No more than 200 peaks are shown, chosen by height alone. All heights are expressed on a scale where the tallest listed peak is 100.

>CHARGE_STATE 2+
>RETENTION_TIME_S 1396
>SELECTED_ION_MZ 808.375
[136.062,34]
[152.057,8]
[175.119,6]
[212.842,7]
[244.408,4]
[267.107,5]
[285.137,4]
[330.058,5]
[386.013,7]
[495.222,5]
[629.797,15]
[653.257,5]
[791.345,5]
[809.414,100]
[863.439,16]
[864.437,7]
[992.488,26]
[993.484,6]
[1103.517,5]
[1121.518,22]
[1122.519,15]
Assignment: VEEHEEGQSAMLTR
Confidence: 90%
Competing matches: none
Mods: none | Bond coverage: 5 of 13 | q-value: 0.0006 | Source protein: Small ribosomal subunit protein bS6 (rpsF, Q57ER2) | Position in protein: 93-106 | Organism: Brucella abortus | Measured neutral mass: 1614.735 Da | Order taken from the database: V1-E3, G7-T13
Annotation:
ion	m/z
y_1	175.119
EH internal	267.107
b_4	495.222
y_11(2+)	629.797
y_8	863.439
y_8+i	864.437
y_9	992.488
y_9+i	993.484
y_10-H2O	1103.517
y_10	1121.518
y_10+i	1122.519

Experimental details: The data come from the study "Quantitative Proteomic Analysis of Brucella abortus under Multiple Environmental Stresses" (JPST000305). Sample origin: Brucella abortus. Experimental condition: strain: 104-M; material: cells. The protease here was trypsin. MS instrument: Q Exactive.